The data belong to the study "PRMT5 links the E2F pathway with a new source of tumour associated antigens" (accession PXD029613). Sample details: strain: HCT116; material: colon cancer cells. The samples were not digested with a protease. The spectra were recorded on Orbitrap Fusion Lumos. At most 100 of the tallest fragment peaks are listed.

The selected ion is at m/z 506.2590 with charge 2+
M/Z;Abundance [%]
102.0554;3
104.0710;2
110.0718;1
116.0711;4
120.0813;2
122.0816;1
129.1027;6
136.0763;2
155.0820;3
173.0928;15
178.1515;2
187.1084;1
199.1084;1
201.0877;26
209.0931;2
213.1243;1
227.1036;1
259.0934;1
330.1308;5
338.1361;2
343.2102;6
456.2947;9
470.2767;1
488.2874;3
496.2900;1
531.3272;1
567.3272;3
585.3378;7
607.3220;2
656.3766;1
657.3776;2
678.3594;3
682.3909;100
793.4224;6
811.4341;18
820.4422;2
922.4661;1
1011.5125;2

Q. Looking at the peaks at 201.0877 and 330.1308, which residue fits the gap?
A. Gap: 129.0431 | Match: glutamate (E) | Residue mass: 129.0426

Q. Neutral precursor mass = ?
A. First m/z − 1.00728, then × 2: 1010.503 Da.

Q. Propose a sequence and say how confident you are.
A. AEEPRLEPA (98%)

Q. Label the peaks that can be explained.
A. y6 at 682.3909; b2 at 201.0877; y7 at 811.4341; a2 at 173.0928; y5 at 585.3378; y7-H2O at 793.4224; b3 at 330.1308; y5-H2O at 567.3272; b6-H2O at 678.3594; Imm-E at 102.0554; int EP-H2O at 209.0931; prec at 1011.5125; int EE at 259.0934; int EP at 227.1036; y2 at 187.1084; int EP-CO at 199.1084; int EPRL at 496.2900; b8 at 922.4661

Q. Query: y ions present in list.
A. y2, y5, y6 and y7.

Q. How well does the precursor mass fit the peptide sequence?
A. The error is +0.2 ppm, given a calculated m/z of 506.2589.

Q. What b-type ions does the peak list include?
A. b2, b3 and b8.

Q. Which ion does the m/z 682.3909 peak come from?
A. m/z 682.3909 is assigned as y6, that is, the last 6 residues (PRLEPA), charge 1+.